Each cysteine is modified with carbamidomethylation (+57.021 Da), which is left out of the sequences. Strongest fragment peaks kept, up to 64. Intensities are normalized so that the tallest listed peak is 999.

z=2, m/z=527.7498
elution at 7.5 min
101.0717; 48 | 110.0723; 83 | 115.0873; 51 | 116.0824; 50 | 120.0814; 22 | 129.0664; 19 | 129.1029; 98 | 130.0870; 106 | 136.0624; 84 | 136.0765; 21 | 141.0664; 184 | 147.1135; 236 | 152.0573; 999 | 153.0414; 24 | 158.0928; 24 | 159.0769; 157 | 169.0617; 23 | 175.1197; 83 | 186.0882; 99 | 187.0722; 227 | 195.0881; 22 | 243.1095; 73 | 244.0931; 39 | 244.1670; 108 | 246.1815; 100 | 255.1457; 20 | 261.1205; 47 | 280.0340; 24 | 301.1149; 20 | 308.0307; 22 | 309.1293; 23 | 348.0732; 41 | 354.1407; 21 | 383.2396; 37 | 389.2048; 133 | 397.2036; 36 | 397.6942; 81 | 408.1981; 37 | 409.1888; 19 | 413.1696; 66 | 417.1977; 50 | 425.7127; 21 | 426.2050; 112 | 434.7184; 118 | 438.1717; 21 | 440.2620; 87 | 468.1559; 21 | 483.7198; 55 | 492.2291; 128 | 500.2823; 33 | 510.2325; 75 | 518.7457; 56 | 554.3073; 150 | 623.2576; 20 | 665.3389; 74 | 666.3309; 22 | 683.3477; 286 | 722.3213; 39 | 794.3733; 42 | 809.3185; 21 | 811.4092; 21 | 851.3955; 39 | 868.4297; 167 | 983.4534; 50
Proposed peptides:
* AN(+0.98)GQENGHVK - 99%
Formula: C42H67N15O17 | Calculated mass: 1053.4839 Da | Precursor mass error: +1.1 ppm | Intensity explained: 56% | Bond coverage: 9 of 9
Fragment assignments: 101.0717 imm. Q, 110.0723 imm. H, 129.1029 y1-18, 130.0870 y1-17, 147.1135 y1, 158.0928 int GQ-28, 159.0769 a2, 169.0617 b2-18, 186.0882 int GQ, 187.0722 b2, 195.0881 int GH, 244.0931 b3, 246.1815 y2, 301.1149 int N(+0.98)GQ, 309.1293 int NGH, 354.1407 b4-18, 383.2396 y3, 397.2036 y7-18(2+), 397.6942 y7-17(2+), 408.1981 int NGHV, 425.7127 y8-18(2+), 426.2050 y8-17(2+), 434.7184 y8(2+), 438.1717 int ENGH, 440.2620 y4, 483.7198 y9-17(2+), 492.2291 y9(2+), 518.7457 precursor-18(2+), 554.3073 y5, 665.3389 y6-18, 683.3477 y6, 794.3733 y7-17, 809.3185 b8, 811.4092 y7, 851.3955 y8-17, 868.4297 y8, 983.4534 y9

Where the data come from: The sample material stems from Homo sapiens. Recorded for this sample: material: cells; extract: HLA class I bound peptides (immunoprecipitation); fraction: SCX fraction 1. Precursors were fragmented using HCD.